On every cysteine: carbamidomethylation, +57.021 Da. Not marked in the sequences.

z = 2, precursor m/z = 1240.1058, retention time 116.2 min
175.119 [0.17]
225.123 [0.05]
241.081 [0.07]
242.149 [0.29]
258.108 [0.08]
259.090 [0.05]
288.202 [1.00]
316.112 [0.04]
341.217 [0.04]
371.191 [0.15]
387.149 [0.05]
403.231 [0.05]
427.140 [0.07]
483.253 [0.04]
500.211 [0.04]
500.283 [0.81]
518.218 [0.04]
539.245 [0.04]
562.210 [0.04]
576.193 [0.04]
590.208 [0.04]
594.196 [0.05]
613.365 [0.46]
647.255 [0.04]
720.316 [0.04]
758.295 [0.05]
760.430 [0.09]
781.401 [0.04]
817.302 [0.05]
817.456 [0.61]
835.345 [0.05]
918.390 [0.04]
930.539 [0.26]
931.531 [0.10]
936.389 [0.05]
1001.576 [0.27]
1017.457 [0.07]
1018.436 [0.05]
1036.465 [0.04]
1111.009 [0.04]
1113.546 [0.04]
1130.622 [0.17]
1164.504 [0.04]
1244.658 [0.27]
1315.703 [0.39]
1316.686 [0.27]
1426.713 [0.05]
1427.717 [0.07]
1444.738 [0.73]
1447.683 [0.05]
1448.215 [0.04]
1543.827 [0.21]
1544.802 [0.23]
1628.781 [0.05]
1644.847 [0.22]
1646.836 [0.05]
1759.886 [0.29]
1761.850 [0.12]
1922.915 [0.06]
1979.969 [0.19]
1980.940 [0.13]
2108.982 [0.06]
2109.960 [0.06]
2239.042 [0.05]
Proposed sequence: LQEEGYDTVEANEALGFLPDLR
Estimated probability: 0.99
Modifications: none
Elemental formula: C109H167N27O39
Calculated monoisotopic mass: 2478.1914 Da
Mass error: +2.3 ppm
Intensity explained: 81%
Bonds covered: 19 of 21
Protein match: Riboflavin biosynthesis protein RibBA (ribBA, A0ABM5LY42)
Protein positions: 309-330
Peak assignments:
- y(1), 175.12
- y(2), 288.20
- y(3), 403.23
- y(4), 500.28
- y(5), 613.37
- y(6), 760.43
- y(7), 817.46
- y(8), 930.54
- y(9), 1001.58
- y(10), 1130.62
- y(11), 1244.66
- y(12), 1315.70
- y(13), 1444.74
- y(14), 1543.83
- y(15), 1644.85
- y(16), 1759.89
- y(18), 1979.97
- y(19), 2108.98
- b(2), 242.15
- b(3), 371.19
- b(6), 720.32
- b(7), 835.35
- b(8), 936.39
- b(10), 1164.50
- y(4)-NH3, 483.25
- y(13)-H2O, 1426.71
- y(13)-NH3, 1427.72
- y(20)-NH3++, 1111.01
- b(2)-NH3, 225.12
- b(5)-H2O, 539.25
- b(8)-H2O, 918.39
- b(9)-H2O, 1017.46
- b(9)-NH3, 1018.44
- int(EE-H2O), 241.08
- int(QE), 258.11
- int(EE), 259.09
- int(EEG), 316.11
- int(QEE), 387.15

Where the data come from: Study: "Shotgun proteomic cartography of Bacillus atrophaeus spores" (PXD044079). The sample was prepared from Bacillus atrophaeus ATCC 9372. Sample conditions: strain: ATCC 9372; material: spores; extract: SDS-PAGE single band, trypsin digest. Proteolysis: trypsin. The instrument used was Q Exactive HF.